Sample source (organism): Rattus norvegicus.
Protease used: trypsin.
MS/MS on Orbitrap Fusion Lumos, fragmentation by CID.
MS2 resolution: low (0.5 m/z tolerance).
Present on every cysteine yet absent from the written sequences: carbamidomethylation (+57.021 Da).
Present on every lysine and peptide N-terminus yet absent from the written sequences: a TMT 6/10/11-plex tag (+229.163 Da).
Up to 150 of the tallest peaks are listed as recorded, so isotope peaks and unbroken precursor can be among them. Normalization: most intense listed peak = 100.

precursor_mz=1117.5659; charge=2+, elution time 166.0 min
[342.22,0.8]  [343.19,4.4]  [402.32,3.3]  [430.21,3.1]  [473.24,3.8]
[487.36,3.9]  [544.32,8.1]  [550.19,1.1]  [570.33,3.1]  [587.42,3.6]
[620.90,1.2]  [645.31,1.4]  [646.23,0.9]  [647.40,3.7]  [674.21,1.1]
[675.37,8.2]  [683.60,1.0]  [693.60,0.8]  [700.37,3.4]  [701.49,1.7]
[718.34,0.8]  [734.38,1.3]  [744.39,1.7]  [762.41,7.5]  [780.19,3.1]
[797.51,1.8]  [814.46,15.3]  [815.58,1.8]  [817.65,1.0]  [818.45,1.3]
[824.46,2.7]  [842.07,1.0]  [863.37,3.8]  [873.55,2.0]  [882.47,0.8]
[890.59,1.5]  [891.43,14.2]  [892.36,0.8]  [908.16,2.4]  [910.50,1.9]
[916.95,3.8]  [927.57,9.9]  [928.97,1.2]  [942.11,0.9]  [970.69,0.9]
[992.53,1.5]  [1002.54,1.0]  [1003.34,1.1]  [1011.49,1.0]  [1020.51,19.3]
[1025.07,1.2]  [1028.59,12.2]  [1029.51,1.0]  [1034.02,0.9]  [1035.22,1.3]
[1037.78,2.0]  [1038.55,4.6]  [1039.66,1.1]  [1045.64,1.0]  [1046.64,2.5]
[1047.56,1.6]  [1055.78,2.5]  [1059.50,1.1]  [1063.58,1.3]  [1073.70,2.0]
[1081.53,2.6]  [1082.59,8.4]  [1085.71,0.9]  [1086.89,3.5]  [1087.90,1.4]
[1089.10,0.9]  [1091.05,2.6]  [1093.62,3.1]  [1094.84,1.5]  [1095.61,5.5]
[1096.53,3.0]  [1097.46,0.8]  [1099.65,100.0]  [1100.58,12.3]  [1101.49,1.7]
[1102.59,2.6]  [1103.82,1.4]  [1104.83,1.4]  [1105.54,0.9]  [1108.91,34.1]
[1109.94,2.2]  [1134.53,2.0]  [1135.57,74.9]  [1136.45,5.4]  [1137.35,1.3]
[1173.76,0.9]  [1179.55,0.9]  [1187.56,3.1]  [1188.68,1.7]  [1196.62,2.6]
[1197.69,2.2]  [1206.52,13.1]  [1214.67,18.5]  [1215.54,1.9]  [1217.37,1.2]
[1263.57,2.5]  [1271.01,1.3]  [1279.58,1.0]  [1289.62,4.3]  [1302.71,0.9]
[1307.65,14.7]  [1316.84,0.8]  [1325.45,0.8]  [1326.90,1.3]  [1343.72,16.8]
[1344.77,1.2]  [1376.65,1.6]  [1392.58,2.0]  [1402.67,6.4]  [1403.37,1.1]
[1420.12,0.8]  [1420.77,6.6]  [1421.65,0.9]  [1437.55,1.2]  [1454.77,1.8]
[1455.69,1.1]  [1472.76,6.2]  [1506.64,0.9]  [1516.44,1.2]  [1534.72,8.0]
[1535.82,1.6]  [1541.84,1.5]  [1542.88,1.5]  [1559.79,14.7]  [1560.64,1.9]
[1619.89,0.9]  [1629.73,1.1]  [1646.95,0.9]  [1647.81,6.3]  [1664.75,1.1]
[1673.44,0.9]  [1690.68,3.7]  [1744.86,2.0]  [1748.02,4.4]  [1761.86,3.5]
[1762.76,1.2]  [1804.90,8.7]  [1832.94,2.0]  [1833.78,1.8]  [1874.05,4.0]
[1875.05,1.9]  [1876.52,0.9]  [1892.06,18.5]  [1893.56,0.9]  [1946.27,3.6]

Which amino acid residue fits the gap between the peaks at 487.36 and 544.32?
The match is glycine (G): gap 56.96, residue mass 57.02.

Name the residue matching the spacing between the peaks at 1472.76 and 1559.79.
The separation is 87.03, consistent with serine (S) at residue mass 87.03.

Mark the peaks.
473.24: y4, 587.42: y5 +N, 700.37: y6 +L, 814.46: y7 +N, 927.57: y8 +L, 1028.59: y9 +T, 1099.65: y10 +A, 1214.67: y11 +D, 1343.72: y12 +E, 1472.76: y13 +E, 1559.79: y14 +S, 1690.68: y15 +M, 1804.90: y17 +GG, 1892.06: y18 +S, 343.19: b1 +L, 430.21: b2 +S, 487.36: b3 +G, 544.32: b4 +G, 675.37: b5 +M, 762.41: b6 +S, 891.43: b7 +E, 1020.51: b8 +E, 1135.57: b9 +D, 1206.52: b10 +A, 1307.65: b11 +T, 1420.77: b12 +L, 1534.72: b13 +N, 1647.81: b14 +L, 1761.86: b15 +N, 1832.94: b16 +A, 570.33: y5-NH3, 1082.59: y10-NH3, 1196.62: y11-H2O, 873.55: b7-H2O, 1289.62: b11-H2O, 1402.67: b12-H2O, 647.40: a5, 1108.91: precursor-H2O^2, 701.49: y6+i, 815.58: y7+i, 892.36: b7+i, 1029.51: y9+i, 1100.58: y10+i, 1136.45: b9+i, 1215.54: y11+i, 1344.77: y12+i, 1421.65: b12+i, 1535.82: b13+i, 1560.64: y14+i, 1762.76: b15+i, 1833.78: b16+i

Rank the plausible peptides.
LSGGMSEEDATLNLNAINR
Reliability: high, 99%

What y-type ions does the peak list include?
y4, y5, y6, y7, y8, y9, y10, y11, y12, y13, y14, y15, y17 and y18.

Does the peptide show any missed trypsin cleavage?
No missed cleavages.

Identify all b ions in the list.
b1, b2, b3, b4, b5, b6, b7, b8, b9, b10, b11, b12, b13, b14, b15 and b16.

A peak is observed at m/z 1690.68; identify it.
m/z 1690.68: y15, the last 15 residues (MSEEDATLNLNAINR), charge 1+.